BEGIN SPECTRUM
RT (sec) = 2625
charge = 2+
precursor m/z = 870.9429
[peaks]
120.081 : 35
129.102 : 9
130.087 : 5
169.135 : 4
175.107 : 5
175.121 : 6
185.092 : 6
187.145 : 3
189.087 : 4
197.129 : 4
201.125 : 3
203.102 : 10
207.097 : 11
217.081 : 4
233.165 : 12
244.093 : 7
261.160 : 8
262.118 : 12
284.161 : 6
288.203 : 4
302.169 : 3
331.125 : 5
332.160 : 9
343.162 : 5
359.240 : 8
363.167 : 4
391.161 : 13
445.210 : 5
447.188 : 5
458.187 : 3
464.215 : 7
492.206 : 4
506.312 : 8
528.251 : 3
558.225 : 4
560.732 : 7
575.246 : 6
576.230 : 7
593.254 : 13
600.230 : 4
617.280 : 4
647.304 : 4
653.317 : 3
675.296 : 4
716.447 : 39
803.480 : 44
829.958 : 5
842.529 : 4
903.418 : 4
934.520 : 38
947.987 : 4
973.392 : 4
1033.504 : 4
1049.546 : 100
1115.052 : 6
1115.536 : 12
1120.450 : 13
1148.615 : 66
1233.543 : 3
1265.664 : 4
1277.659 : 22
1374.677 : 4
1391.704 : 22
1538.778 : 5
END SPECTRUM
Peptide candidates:
1. TTFNEVDMSPIFALR | 90%
Mods: none | Formula: C78H121N19O24S | Matched intensity: 77% | Cleavages seen: 12 of 14 | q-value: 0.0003 | Source protein: Dihydrolipoyllysine-residue succinyltransferase component of 2-oxoglutarate dehydrogenase complex (Celly_1821, F0RC10) | Precursor neutral mass: 1739.871 Da | Cleavage: one end was not made by the enzyme
Matched peaks:
- 120.081: Imm-F
- 175.107: a2
- 175.121: y1
- 185.092: b2-H2O
- 203.102: b2
- 233.165: int. IF-CO
- 244.093: int. NE
- 261.160: int. IF
- 262.118: int. FN
- 288.203: y2
- 332.160: b3-H2O
- 343.162: int. NEV
- 359.240: y3
- 363.167: int. TFN
- 391.161: int. FNE
- 447.188: b4-NH3
- 458.187: int. NEVD
- 464.215: b4
- 506.312: y4
- 575.246: b5-H2O
- 576.230: b5-NH3
- 593.254: b5
- 675.296: b6-NH3
- 716.447: y6
- 803.480: y7
- 934.520: y8
- 1049.546: y9
- 1148.615: y10
- 1277.659: y11
- 1374.677: y12-NH3
- 1391.704: y12
- 1538.778: y13

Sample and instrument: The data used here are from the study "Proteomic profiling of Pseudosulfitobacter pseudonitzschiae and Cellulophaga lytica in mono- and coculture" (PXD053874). Species in the dataset: Cellulophaga lytica and Pseudosulfitobacter pseudonitzschiae. The study examines how coculture on agar affects the proteomes of the marine bacteria Pseudosulfitobacter pseudonitzschiae SW and Cellulophaga lytica PlyA2, which interact through microbial hitchhiking. Monocultures of each strain and cocultures were grown on rich marine agar, with four biological replicate plates per condition, and analysed by label-free shotgun proteomics. Proteins were cut into peptides with trypsin. Spectra were recorded on Orbitrap Exploris 480 using HCD fragmentation.